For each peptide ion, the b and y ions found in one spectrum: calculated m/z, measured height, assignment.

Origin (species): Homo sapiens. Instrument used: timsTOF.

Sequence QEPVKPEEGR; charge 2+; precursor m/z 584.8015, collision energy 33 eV
  232.140 [111] y2
  258.108 [249] b2
  355.161 [156] b3
  361.183 [214] y3
  454.230 [206] b4
  490.226 [69] y4
  587.278 [1000] y5
  715.373 [717] y6
  814.442 [294] y7
  911.495 [886] y8
  1040.537 [132] y9

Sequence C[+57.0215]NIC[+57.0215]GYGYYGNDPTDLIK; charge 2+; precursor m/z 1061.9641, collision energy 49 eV
  373.281 [148] y3
  388.165 [904] b3
  548.196 [1000] b4
  686.408 [326] y6
  768.280 [400] b6
  972.500 [526] y9
  1135.563 [200] y10
  1355.648 [156] y12

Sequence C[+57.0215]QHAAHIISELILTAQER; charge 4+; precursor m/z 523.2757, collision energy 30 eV
  304.162 [156] y2
  353.148 [638] b6++
  409.690 [500] b7++
  432.220 [469] y3
  466.232 [919] b8++
  497.193 [462] b4
  503.257 [444] y4
  568.230 [225] b5
  574.269 [1000] b10++
  604.305 [812] y5
  630.811 [531] b11++
  687.353 [381] b12++
  705.289 [125] b6
  717.389 [406] y6
  818.373 [363] b7
  830.473 [544] y7
  931.457 [294] b8

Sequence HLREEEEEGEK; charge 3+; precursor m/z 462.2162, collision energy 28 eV
  251.150 [271] b2
  333.172 [339] b5++
  333.177 [339] y3
  397.693 [803] b6++
  407.251 [215] b3
  425.177 [361] y7++
  462.215 [1000] b7++
  462.219 [421] y4
  526.736 [408] b8++
  536.294 [421] b4
  555.247 [906] b9++
  567.749 [391] y9++
  591.262 [103] y5
  619.768 [472] b10++
  624.291 [648] y10++
  665.337 [421] b5
  720.305 [227] y6
  794.379 [429] b6
  849.347 [412] y7
  923.422 [137] b7
  978.390 [193] y8
  1109.486 [232] b9

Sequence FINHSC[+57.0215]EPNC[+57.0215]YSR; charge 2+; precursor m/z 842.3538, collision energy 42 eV
  262.151 [1000] y2
  375.203 [753] b3
  512.262 [281] b4
  796.341 [641] y6
  925.383 [832] y7
  1085.414 [247] y8
  1172.446 [978] y9

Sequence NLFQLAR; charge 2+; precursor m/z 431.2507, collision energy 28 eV
  246.156 [172] y2
  359.240 [205] y3
  375.203 [68] b3
  487.299 [287] y4
  634.367 [1000] y5
  747.451 [131] y6

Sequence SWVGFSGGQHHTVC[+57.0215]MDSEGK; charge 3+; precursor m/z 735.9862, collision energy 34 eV
  204.134 [173] y2
  274.119 [375] b2
  333.177 [66] y3
  373.187 [166] b3
  420.209 [138] y4
  430.208 [193] b4
  513.715 [90] y9++
  535.236 [97] y5
  577.277 [98] b5
  582.245 [102] y10++
  641.292 [96] b12++
  650.774 [122] y11++
  664.309 [86] b6
  666.276 [94] y6
  690.826 [101] b13++
  714.803 [120] y12++
  743.314 [136] y13++
  771.825 [225] y14++
  815.341 [355] y15++
  826.307 [58] y7
  888.875 [137] y16++
  893.875 [53] b16++
  917.386 [1000] y17++
  925.375 [72] y8
  937.391 [59] b17++
  966.920 [499] y18++
  1001.912 [70] b18++
  1026.423 [39] y9
  1030.423 [90] b19++
  1043.469 [26] b10
  1163.482 [77] y10
  1300.541 [92] y11

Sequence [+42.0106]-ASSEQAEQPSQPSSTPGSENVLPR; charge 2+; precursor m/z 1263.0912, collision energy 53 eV
  272.172 [1000] y2
  385.256 [846] y3
  417.162 [606] b4
  484.324 [356] y4
  616.257 [586] b6
  745.300 [250] b7
  873.358 [529] b8
  968.516 [510] y9
  1069.564 [298] y10
  1340.680 [548] y13

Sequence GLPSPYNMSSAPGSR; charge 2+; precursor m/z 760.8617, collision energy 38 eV
  416.225 [344] y4
  487.262 [182] y5
  574.294 [455] y6
  661.326 [1000] y7
  792.367 [808] y8
  906.410 [444] y9
  1069.473 [576] y10
  1166.526 [535] y11
  1253.558 [515] y12

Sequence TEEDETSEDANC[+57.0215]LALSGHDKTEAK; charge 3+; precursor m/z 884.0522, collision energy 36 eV
  360.140 [952] b3
  475.167 [270] b4
  486.741 [833] y9++
  604.210 [532] b5
  705.257 [492] b6
  792.289 [444] b7
  807.899 [793] y15++
  828.421 [286] y7
  885.442 [317] y8
  921.332 [675] b8
  929.934 [714] y17++
  972.474 [468] y9
  973.450 [730] y18++
  1023.973 [587] y19++
  1085.559 [190] y10
  1088.495 [143] y20++
  1146.008 [444] y21++
  1156.596 [413] y11
  1210.530 [1000] y22++
  1217.003 [325] b22++
  1221.439 [103] b11
  1565.591 [190] b14

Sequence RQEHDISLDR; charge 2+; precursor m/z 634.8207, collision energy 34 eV
  403.230 [560] y3
  414.210 [417] b3
  490.262 [458] y4
  551.268 [238] b4
  603.346 [1000] y5
  666.295 [345] b5
  718.373 [155] y6
  779.379 [303] b6
  855.432 [470] y7
  979.496 [54] b8
  984.474 [571] y8
  1094.522 [393] b9
  1112.533 [357] y9

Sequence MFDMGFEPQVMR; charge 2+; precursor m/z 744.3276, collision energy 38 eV
  279.116 [163] b2
  394.143 [314] b3
  405.228 [69] y3
  525.184 [168] b4
  533.286 [320] y4
  582.205 [161] b5
  630.339 [1000] y5
  729.273 [151] b6
  759.382 [133] y6
  858.316 [202] b7
  906.450 [161] y7
  963.472 [297] y8
  1094.512 [24] y9
  1209.539 [142] y10
  1356.608 [54] y11

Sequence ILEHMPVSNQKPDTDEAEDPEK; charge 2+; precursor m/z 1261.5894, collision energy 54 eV
  373.208 [521] y3
  493.277 [1000] b4
  624.317 [233] b5
  688.315 [423] y6
  820.439 [294] b7

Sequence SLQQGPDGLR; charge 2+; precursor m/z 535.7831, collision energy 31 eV
  345.224 [1000] y3
  557.304 [759] y5
  614.326 [352] y6
  742.384 [500] y7
  870.443 [657] y8